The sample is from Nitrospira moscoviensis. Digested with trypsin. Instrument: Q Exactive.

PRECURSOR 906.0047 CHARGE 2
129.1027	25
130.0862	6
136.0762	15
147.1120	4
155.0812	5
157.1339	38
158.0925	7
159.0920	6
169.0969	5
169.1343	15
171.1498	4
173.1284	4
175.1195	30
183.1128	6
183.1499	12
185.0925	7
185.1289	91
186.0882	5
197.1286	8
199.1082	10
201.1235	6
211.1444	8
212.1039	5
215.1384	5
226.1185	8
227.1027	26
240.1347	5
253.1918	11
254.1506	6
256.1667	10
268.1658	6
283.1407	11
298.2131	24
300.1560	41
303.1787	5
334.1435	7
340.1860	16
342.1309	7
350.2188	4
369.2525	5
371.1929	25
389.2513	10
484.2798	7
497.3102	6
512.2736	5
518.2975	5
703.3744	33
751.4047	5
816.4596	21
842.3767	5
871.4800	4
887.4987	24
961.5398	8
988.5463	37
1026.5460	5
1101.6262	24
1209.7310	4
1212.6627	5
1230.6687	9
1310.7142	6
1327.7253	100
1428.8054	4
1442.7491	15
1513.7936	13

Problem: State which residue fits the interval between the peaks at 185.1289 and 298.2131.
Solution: The separation is 113.0842, consistent with leucine or isoleucine (L/I) at residue mass 113.0841.

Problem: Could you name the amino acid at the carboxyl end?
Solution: Arginine, written R.

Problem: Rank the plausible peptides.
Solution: IAIADPELTALGQETIR
Match confidence: 99%

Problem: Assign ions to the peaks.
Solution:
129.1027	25 [n/a]
130.0862	6 [n/a]
136.0762	15 [n/a]
147.1120	4 [n/a]
155.0812	5 [n/a]
157.1339	38 [a(2)]
158.0925	7 [y(1)-NH3]
159.0920	6 [n/a]
169.0969	5 [n/a]
169.1343	15 [n/a]
171.1498	4 [n/a]
173.1284	4 [n/a]
175.1195	30 [y(1)]
183.1128	6 [n/a]
183.1499	12 [n/a]
185.0925	7 [n/a]
185.1289	91 [b(2)]
186.0882	5 [int(GQ)]
197.1286	8 [int(LT-H2O)]
199.1082	10 [int(PE-CO)]
201.1235	6 [n/a]
211.1444	8 [n/a]
212.1039	5 [n/a]
215.1384	5 [int(LT)]
226.1185	8 [n/a]
227.1027	26 [int(PE)]
240.1347	5 [n/a]
253.1918	11 [n/a]
254.1506	6 [n/a]
256.1667	10 [int(AIA)]
268.1658	6 [n/a]
283.1407	11 [n/a]
298.2131	24 [b(3)]
300.1560	41 [int(IAD)]
303.1787	5 [n/a]
334.1435	7 [n/a]
340.1860	16 [int(PEL)]
342.1309	7 [int(DPE)]
350.2188	4 [n/a]
369.2525	5 [b(4)]
371.1929	25 [int(AIAD)]
389.2513	10 [y(3)]
484.2798	7 [b(5)]
497.3102	6 [n/a]
512.2736	5 [int(PELTA)]
518.2975	5 [y(4)]
703.3744	33 [y(6)]
751.4047	5 [n/a]
816.4596	21 [y(7)]
842.3767	5 [n/a]
871.4800	4 [n/a]
887.4987	24 [y(8)]
961.5398	8 [n/a]
988.5463	37 [y(9)]
1026.5460	5 [n/a]
1101.6262	24 [y(10)]
1209.7310	4 [n/a]
1212.6627	5 [y(11)-H2O]
1230.6687	9 [y(11)]
1310.7142	6 [n/a]
1327.7253	100 [y(12)]
1428.8054	4 [n/a]
1442.7491	15 [y(13)]
1513.7936	13 [y(14)]

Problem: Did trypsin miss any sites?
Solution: No.